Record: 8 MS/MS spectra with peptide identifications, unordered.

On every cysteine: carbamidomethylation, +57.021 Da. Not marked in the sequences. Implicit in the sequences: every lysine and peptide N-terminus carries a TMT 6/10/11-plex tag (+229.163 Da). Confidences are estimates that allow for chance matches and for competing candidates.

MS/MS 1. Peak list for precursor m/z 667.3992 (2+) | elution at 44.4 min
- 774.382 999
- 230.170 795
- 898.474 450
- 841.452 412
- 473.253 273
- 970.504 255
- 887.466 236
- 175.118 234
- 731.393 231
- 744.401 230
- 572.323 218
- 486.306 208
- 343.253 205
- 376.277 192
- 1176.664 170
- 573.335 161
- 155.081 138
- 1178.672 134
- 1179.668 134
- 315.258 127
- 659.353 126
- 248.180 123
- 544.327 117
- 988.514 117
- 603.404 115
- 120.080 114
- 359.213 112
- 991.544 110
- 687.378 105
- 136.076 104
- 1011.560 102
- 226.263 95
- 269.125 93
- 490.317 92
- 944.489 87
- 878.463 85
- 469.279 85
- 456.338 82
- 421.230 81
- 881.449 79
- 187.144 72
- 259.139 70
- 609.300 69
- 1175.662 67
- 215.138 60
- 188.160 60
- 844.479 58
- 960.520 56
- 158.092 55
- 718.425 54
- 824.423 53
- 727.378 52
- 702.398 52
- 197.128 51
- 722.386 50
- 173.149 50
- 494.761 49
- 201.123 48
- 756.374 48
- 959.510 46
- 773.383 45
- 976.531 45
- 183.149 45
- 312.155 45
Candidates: {"LLCDINK": "probable"}
Modifications: only the fixed ones | Theoretical neutral mass: 1332.7841 Da | Mass error: -0.2 ppm | Protein match: Zinc finger FYVE domain-containing protein 16 (ZFYVE16, Q7Z3T8)
Assignments:
whole tag 230.170
b4 731.393
b1 343.253
y1 376.277
a1 315.258
y3 603.404
y6 991.544
y2 490.317
y5 878.463
b2 456.338
b5 844.479
y4 718.425

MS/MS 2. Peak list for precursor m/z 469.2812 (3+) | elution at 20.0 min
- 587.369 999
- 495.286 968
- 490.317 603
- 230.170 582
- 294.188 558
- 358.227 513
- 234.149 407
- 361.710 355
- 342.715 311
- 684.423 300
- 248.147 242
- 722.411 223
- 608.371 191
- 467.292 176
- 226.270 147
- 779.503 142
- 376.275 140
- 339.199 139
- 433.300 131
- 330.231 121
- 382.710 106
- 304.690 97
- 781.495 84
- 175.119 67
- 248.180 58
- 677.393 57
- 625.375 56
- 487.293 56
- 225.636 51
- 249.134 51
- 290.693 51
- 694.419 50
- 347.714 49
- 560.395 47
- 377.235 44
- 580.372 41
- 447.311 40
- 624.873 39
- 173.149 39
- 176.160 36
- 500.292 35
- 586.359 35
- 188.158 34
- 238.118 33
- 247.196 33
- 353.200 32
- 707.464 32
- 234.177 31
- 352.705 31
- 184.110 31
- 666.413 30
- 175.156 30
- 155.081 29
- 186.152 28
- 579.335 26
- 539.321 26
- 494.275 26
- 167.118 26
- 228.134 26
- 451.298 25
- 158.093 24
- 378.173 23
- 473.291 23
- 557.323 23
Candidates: {"QHLNPPGGK": "secure"}
Modifications: only the fixed ones | Theoretical neutral mass: 1404.8243 Da | Mass error: -1.8 ppm | Protein match: Jupiter microtubule associated homolog 2 (JPT2, Q9H910)
Assignments:
y4 587.369
b2 495.286
y3 490.317
whole tag 230.170
y4^2 294.188
b1 358.227
b4^2 361.710
y5^2 342.715
y5 684.423
b2^2 248.147
b4 722.411
b3 608.371
a2 467.292
y1 376.275
y2 433.300
a1 330.231
b3^2 304.690
a4 694.419
a3 580.372
b4-NH3^2 353.200
b4-H2O^2 352.705
PG internal 155.081
LN internal 228.134
y3-NH3 473.291

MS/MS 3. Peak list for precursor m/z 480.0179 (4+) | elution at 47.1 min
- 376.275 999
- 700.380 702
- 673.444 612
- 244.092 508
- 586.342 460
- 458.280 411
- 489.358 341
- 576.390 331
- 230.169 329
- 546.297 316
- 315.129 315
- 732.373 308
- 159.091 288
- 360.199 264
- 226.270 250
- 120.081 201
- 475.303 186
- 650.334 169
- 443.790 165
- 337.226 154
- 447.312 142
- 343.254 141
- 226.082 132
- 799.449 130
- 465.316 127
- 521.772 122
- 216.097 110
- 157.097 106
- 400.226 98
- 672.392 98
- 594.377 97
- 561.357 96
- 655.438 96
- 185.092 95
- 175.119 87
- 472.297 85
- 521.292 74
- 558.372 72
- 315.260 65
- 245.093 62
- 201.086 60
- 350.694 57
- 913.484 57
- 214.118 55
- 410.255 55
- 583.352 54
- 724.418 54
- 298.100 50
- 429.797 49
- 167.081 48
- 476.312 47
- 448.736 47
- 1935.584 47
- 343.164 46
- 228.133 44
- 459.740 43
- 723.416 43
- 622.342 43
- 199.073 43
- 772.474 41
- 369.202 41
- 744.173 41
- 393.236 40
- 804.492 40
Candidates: {"LDQNVNEAMPSLK": "secure"}
Modifications: only the fixed ones | Theoretical neutral mass: 1916.0443 Da | Mass error: -0.9 ppm | Protein match: Keratinocyte-associated transmembrane protein 2 (KCT2, Q8NC54)
Assignments:
y1 376.275
b4 700.380
y4 673.444
DQ internal 244.092
b3 586.342
b2 458.280
y2 489.358
y3 576.390
whole tag 230.169
NEA internal 315.129
y4^2 337.226
b1 343.254
b5 799.449
DQ-CO internal 216.097
PS-CO internal 157.097
y4-H2O 655.438
PS internal 185.092
a1 315.260
EA internal 201.086
b6 913.484
NV internal 214.118
PS-H2O internal 167.081

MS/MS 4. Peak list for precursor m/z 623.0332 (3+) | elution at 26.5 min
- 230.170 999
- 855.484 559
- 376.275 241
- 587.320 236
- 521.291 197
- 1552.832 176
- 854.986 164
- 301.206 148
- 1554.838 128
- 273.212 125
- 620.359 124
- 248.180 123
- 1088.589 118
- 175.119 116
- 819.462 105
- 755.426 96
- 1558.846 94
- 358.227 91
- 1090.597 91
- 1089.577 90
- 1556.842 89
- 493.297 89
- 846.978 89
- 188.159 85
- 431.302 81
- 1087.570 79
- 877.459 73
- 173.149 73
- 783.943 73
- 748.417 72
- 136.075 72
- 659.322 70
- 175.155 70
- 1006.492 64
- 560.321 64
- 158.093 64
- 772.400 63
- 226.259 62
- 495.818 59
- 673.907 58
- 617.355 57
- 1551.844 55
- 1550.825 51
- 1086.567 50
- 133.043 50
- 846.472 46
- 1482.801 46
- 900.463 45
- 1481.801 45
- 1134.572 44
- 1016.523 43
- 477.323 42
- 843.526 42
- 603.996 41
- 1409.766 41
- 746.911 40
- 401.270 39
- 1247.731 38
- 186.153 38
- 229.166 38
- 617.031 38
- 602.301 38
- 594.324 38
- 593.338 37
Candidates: {"AGYVQEEQKK": "secure"}
Modifications: only the fixed ones | Theoretical neutral mass: 1866.0819 Da | Mass error: -2.2 ppm | Protein match: Caprin-2 (CAPRIN2, Q6IMN6)
Assignments:
whole tag 230.170
y1 376.275
b3 521.291
b1 301.206
a1 273.212
b4 620.359
y8^2 755.426
b2 358.227
a3 493.297
y3^2 431.302
b6 877.459
y9^2 783.943
b5 748.417
imm. Y 136.075
b7 1006.492
y4^2 495.818
y7^2 673.907
prec-NH3^3 617.355
b8 1134.572
y8-NH3^2 746.911
y6 1247.731
prec-H2O^3 617.031

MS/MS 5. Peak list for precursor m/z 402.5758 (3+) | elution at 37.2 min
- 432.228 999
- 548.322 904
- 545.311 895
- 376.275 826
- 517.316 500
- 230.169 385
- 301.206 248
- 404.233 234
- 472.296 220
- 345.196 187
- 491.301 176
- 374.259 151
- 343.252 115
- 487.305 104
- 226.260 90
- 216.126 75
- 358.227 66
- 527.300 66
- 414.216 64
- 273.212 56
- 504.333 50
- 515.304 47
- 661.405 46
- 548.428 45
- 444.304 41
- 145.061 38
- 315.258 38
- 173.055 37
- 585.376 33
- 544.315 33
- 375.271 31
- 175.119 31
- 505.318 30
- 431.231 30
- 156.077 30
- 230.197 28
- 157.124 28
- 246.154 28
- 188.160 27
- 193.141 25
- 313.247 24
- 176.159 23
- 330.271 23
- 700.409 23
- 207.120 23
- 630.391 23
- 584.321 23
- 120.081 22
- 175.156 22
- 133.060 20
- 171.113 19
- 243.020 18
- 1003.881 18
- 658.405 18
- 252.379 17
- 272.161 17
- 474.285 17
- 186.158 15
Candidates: {"DSLLGDK": "probable", "DSLIGDK": "outside chance"}
Modifications: only the fixed ones | Theoretical neutral mass: 1204.7069 Da | Mass error: -1.1 ppm
Assignments for the first candidate:
b2 432.228
y3 548.322
b3 545.311
y1 376.275
a3 517.316
whole tag 230.169
a2 404.233
b1 345.196
y2 491.301
b3-H2O 527.300
b2-H2O 414.216
y4 661.405
GD-CO internal 145.061
GD internal 173.055
y2^2 246.154
LG internal 171.113

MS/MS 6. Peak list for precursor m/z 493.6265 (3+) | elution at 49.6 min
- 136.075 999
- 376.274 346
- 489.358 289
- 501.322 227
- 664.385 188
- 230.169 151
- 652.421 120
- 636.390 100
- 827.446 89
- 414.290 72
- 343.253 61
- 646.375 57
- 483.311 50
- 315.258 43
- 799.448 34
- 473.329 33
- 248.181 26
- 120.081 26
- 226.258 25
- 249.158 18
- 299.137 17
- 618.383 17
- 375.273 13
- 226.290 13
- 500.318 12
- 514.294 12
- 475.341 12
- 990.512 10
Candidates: {"IASYYYLK": "secure"}
Modifications: only the fixed ones | Theoretical neutral mass: 1477.8586 Da | Mass error: -0.7 ppm | Protein match: Activating signal cointegrator 1 complex subunit 3 (ASCC3, Q8N3C0)
Assignments:
imm. Y 136.075
y1 376.274
y2 489.358
b3 501.322
b4 664.385
whole tag 230.169
y3 652.421
a4 636.390
b5 827.446
b2 414.290
b1 343.253
b4-H2O 646.375
b3-H2O 483.311
a1 315.258
a5 799.448
a3 473.329
b6 990.512

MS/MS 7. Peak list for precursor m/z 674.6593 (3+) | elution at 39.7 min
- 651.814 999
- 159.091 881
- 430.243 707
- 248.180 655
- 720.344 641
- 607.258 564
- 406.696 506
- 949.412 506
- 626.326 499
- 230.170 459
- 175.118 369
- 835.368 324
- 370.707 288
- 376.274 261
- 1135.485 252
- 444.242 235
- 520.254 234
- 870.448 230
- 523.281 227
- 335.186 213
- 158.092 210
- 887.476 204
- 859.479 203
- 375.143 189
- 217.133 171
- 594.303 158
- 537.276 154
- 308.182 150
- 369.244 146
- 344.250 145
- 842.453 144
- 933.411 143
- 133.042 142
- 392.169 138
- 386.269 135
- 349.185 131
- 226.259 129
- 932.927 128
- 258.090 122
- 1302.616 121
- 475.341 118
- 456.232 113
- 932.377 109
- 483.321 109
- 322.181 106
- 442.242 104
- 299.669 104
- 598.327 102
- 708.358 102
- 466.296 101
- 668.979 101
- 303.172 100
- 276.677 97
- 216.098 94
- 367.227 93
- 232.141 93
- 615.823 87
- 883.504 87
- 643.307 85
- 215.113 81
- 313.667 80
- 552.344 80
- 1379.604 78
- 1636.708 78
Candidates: {"RPCPFWNDISQCGR": "secure"}
Modifications: only the fixed ones | Theoretical neutral mass: 2020.9563 Da | Mass error: -0.1 ppm | Protein match: ERO1-like protein alpha (ERO1A, Q96HE7)
Assignments:
b8^2 651.814
imm. W 159.091
y6 720.344
y5 607.258
y8 949.412
b3-NH3 626.326
whole tag 230.170
y1 175.118
y7 835.368
b4^2 370.707
y9 1135.485
b5^2 444.242
b5-NH3 870.448
y1-NH3 158.092
b5 887.476
a5 859.479
y3-NH3 375.143
b7^2 594.303
b6^2 537.276
imm. C(cam) 133.042
y3 392.169
b1 386.269
PC internal 258.090
b8 1302.616
y8-NH3 932.377
b2 483.321
b3^2 322.181
b9^2 708.358
b2-NH3 466.296
prec-NH3^3 668.979
SQ internal 216.098
y2 232.141
b8-NH3^2 643.307
y2-NH3 215.113
b3-NH3^2 313.667
y11 1379.604
y13 1636.708

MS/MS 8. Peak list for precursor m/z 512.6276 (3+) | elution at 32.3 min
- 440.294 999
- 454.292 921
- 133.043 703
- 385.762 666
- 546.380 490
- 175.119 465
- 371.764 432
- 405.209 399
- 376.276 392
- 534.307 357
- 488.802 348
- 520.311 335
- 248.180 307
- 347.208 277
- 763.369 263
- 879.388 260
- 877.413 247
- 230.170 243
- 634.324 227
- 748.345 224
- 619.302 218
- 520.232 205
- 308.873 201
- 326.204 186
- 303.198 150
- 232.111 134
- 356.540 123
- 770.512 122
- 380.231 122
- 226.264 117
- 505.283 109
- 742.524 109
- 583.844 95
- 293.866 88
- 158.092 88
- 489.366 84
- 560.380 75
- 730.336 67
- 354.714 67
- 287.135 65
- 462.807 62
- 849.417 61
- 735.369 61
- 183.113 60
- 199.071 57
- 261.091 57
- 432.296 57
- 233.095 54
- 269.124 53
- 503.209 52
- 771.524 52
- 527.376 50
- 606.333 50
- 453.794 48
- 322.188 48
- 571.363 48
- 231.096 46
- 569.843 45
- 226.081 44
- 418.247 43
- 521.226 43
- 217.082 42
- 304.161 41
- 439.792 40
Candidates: {"STSEENIGIK": "secure"}
Modifications: only the fixed ones | Theoretical neutral mass: 1534.8608 Da | Mass error: +0.1 ppm | Protein match: Glomulin (GLMN, Q92990)
Assignments:
y3 546.380
y1 376.276
b5 763.369
b6 877.413
whole tag 230.170
b4 634.324
b3 505.283
y2 489.366
a6 849.417
a5 735.369
a4 606.333
b2 418.247

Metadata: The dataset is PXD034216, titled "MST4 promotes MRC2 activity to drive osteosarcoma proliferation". Taxon: Homo sapiens. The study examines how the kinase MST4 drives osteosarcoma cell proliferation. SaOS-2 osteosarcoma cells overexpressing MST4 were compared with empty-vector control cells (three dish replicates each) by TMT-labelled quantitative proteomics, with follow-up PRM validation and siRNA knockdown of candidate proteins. Recorded for this sample: strain: SaOS-2; material: osteosarcoma cells; tmt mix: MST4 overexpression and empty vector control, three replicates each. The peptides result from digestion with trypsin. Fragmentation: HCD; instrument: Orbitrap Fusion.